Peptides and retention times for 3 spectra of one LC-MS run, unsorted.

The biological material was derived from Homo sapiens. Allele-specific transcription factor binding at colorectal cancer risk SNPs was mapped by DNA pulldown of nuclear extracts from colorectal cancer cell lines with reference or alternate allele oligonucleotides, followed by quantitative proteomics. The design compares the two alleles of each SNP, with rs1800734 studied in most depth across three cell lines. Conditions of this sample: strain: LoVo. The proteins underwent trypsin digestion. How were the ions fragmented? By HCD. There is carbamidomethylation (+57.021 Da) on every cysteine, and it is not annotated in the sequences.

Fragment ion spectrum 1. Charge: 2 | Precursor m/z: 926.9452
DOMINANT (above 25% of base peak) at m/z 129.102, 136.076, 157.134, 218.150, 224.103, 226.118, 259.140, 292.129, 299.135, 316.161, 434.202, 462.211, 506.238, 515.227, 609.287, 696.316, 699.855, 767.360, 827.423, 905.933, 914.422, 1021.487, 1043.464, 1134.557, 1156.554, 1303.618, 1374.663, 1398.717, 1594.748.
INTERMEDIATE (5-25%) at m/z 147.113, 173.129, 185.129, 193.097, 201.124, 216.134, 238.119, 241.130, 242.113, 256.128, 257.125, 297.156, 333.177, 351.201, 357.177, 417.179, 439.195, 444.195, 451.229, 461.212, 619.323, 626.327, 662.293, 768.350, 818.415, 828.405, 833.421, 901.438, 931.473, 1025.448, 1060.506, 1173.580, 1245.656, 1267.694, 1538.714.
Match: [Carbamyl]-SKGYAFIEFASFEDAK 90%; alternatively SK[Carbamyl]GYAFIEFASFEDAK 5%
Same sequence; the site is what is uncertain.
Matched peaks, taking the likeliest candidate: 129.102 = y1-18; 136.076 = Y immonium; 147.113 = y1; 201.124 = y2-17; 218.150 = y2; 241.130 = b2-18; 242.113 = b2-17; 259.140 = b2; 292.129 = GYA internal; 299.135 = b3-17; 316.161 = b3; 333.177 = y3; 439.195 = GYAF internal; 461.212 = b4-18; 462.211 = y4; 609.287 = y5; 696.316 = y6; 767.360 = y7; 914.422 = y8; 1025.448 = y9-18; 1043.464 = y9; 1156.554 = y10; 1303.618 = y11; 1374.663 = y12; 1594.748 = y14
Elution time: 199.6 minutes

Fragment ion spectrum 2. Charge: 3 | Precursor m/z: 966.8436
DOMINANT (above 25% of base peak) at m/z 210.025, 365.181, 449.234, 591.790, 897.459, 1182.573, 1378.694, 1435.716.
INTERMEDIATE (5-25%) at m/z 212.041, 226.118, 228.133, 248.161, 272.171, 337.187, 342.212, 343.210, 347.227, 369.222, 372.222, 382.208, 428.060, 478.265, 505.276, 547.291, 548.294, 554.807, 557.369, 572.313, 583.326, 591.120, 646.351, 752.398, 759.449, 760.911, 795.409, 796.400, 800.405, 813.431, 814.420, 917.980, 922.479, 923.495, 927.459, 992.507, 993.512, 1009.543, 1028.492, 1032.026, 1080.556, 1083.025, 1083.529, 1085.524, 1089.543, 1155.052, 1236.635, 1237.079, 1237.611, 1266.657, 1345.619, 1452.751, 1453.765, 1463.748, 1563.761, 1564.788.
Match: [Carbamyl]-KAVQGGGATPVVGAVQGPVPGMPPMTQAPR 99%
Matched peaks: 226.118 = b2-17; 228.133 = VQ internal; 272.171 = y2; 342.212 = b3; 343.210 = y3; 382.208 = VQGP internal; 449.234 = y8^2+; 505.276 = b11^2+; 554.807 = b12^2+; 572.313 = y5; 583.326 = b13^2+; 591.790 = y11^2+; 752.398 = b17-17^2+; 760.911 = b17^2+; 795.409 = b9-18; 796.400 = b9-17; 800.405 = y7; 813.431 = b9; 897.459 = y8; 992.507 = b11-17; 993.512 = b11-17 13C; 1009.543 = b11; 1028.492 = y9; 1085.524 = y10; 1182.573 = y11; 1378.694 = y13; 1435.716 = y14; 1563.761 = y15
Elution time: 162.6 minutes

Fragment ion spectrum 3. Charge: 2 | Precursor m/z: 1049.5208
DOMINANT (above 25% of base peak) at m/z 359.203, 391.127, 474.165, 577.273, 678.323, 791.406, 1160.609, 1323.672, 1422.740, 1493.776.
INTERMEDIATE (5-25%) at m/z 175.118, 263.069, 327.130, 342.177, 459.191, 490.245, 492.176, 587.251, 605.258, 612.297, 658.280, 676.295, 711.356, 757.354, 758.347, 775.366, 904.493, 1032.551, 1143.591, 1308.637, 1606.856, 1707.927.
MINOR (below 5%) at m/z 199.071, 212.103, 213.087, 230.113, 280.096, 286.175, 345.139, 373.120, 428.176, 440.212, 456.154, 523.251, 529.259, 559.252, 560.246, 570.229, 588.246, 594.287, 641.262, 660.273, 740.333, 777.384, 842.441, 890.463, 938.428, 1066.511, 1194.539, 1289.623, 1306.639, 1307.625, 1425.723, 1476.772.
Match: M[Oxidation]DQTLAVYQQILTSMPSR 99%
Matched peaks: 175.118 = y1; 199.071 = b2-64; 212.103 = QT-18 internal; 230.113 = QT internal; 263.069 = b2; 286.175 = TLA internal; 327.130 = b3-64; 342.177 = y3-17; 345.139 = DQT internal; 359.203 = y3; 373.120 = b3-18; 391.127 = b3; 428.176 = b4-64; 474.165 = b4-18; 490.245 = y4; 492.176 = b4; 560.246 = y5-17; 577.273 = y5; 587.251 = b5-18; 605.258 = b5; 612.297 = b6-64; 658.280 = b6-18; 676.295 = b6; 678.323 = y6; 757.354 = b7-18; 775.366 = b7; 791.406 = y7; 904.493 = y8; 938.428 = b8; 1032.551 = y9; 1143.591 = y10-17; 1160.609 = y10; 1194.539 = b10; 1289.623 = b11-18; 1306.639 = y11-17; 1307.625 = b11; 1308.637 = b11 13C; 1323.672 = y11; 1422.740 = y12; 1493.776 = y13; 1606.856 = y14
Elution time: 203.1 minutes